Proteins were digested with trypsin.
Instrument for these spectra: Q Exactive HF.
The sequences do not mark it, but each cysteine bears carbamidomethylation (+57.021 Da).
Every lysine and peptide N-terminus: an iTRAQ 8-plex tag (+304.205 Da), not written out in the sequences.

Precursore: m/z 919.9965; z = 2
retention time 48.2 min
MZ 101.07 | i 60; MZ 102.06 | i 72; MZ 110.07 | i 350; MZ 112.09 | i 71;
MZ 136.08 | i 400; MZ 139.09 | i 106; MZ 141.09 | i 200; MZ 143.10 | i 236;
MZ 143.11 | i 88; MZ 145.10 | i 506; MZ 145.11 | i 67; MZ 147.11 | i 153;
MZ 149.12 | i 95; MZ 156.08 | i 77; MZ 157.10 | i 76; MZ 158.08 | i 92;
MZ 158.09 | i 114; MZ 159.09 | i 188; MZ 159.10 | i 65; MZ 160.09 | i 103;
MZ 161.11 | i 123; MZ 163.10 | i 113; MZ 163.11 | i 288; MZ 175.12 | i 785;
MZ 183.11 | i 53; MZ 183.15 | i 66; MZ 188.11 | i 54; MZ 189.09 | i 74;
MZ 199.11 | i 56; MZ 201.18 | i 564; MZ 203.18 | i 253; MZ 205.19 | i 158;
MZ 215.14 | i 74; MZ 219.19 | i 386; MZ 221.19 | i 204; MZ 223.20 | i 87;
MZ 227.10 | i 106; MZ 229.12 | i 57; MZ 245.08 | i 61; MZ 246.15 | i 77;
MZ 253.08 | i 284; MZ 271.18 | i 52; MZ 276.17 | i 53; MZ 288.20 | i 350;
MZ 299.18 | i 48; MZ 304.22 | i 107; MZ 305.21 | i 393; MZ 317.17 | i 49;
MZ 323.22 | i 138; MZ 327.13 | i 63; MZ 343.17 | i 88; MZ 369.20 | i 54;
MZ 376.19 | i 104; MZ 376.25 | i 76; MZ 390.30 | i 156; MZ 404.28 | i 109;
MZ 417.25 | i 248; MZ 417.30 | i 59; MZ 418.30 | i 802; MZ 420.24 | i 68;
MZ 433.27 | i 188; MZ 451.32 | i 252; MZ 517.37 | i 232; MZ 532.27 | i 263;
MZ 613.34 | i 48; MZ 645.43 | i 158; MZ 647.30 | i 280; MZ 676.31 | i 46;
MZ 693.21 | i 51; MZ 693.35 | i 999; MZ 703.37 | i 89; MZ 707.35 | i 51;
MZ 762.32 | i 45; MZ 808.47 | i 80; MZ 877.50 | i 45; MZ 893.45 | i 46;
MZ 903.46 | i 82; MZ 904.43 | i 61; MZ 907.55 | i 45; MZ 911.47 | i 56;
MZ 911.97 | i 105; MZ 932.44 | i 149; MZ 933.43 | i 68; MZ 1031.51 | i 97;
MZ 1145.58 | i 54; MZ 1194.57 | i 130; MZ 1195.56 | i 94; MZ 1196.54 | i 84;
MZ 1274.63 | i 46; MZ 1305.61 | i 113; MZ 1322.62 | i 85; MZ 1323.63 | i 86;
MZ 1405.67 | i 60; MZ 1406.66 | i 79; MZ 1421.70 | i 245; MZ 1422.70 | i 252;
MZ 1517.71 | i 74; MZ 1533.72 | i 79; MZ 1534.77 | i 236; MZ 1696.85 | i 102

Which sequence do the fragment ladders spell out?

Precursor: m/z 919.9965; charge: 2+; neutral mass: 1837.978 Da.

We read the y series from the C-terminus, starting from water plus a proton (19.018):
y1 175.12: +156.10 = R
y2 288.20: +113.08 = L/I
y3 417.25: +129.05 = E
y4 532.27: +115.02 = D
y5 647.30: +115.03 = D
y6 762.32: +115.02 = D
y8 932.44: +170.12 = a gap consistent with A + V, or G + L/I
y9 1031.51: +99.07 = V
y10 1194.57: +163.06 = Y
y11 1322.62: +128.05 = Q
y12 1421.70: +99.08 = V
Whole peptide (MH+) minus the last y ion: 417.29 = L/I with the terminal +304.21

b ladder, read from the N-terminal end, beginning with a proton (1.007):
b1 418.30: +417.29 = L/I with the terminal +304.21
b2 517.37: +99.07 = V
b3 645.43: +128.06 = Q
b5 907.55: +262.12 = a gap consistent with V + Y

The steps fix LVQYV(170.12 Da)DDDELR, where a mass stands for residues that they leave open. Leu and Ile weigh the same, so both are written L.

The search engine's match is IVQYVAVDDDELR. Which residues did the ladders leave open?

Gap 170.12 -> AV (170.106)
The whole peptide comes to 1837.973 Da, against 1837.978 measured.

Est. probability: 0.99
Marked peaks:
101.07  immonium Q
102.06  immonium E
112.09  immonium R-NH3
136.08  immonium Y
158.09  y1-NH3
175.12  y1
271.18  y2-NH3
288.20  y2
390.30  a1
417.25  y3
418.30  b1
517.37  b2
532.27  y4
645.43  b3
647.30  y5
762.32  y6
907.55  b5
911.47  precursor-NH3^2
911.97  precursor-NH3^2 13C
932.44  y8
1031.51  y9
1194.57  y10
1305.61  y11-NH3
1322.62  y11
1323.63  y11 13C
1421.70  y12
1422.70  y12 13C
1534.77  b11-NH3